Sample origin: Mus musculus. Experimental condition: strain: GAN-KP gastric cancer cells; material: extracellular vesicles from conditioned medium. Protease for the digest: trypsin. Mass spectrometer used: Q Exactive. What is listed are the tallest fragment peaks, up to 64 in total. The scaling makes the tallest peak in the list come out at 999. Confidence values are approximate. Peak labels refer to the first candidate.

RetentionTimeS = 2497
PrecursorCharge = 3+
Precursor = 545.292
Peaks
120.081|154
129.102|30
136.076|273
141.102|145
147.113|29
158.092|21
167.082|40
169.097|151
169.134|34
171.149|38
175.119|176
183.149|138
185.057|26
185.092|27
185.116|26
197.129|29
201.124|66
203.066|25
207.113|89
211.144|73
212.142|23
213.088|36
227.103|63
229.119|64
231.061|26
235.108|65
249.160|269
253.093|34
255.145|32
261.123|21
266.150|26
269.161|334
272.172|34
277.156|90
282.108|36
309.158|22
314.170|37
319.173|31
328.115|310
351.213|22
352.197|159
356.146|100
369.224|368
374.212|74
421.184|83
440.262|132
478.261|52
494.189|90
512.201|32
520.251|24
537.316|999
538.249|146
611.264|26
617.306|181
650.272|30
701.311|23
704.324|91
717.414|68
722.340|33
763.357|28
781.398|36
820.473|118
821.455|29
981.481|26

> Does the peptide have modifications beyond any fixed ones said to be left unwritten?
No.

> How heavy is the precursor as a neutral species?
Take the m/z, subtract 1.00728, multiply what remains by 3, and you get 1632.854 Da.

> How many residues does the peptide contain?
15 residues in total.

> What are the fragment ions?
175.12: y1+ +R; 272.17: y2+ +P; 369.22: y3+ +P; 185.12: y3++; 440.26: y4+ +A; 537.32: y5+ +P; 269.16: y5++; 820.47: y8+ +PSV; 277.16: b2+ +IY; 374.21: b3+ +P; 158.09: y1-NH3+; 255.15: y2-NH3+; 351.21: y3-H2O+; 352.20: y3-NH3+; 249.16: a2+; 141.10: internal PA-CO; 167.08: internal PS-H2O; 169.10: internal PA; 169.13: internal VP-CO; 183.15: internal PL-CO; 185.09: internal PS; 197.13: internal VP; 203.07: internal DD-CO; 211.14: internal PL; 213.09: internal PD; 231.06: internal DD; 261.12: internal YP; 266.15: internal PAP; 328.12: internal PDD; 512.20: internal PDDPS; 538.25: internal PLPDD; 611.26: internal PDDPSV; 136.08: imm. Y

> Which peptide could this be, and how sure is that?
IYPLPDDPSVPAPPR, confident

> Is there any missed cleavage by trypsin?
No site was missed.

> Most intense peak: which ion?
Identity of m/z 537.316: y5+ - the last 5 residues (PAPPR), charge 1+.

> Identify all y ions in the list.
y1, y2, y3, y4, y5 and y8.

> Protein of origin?
Myoferlin (Myof, Q69ZN7), residues 1513 to 1527.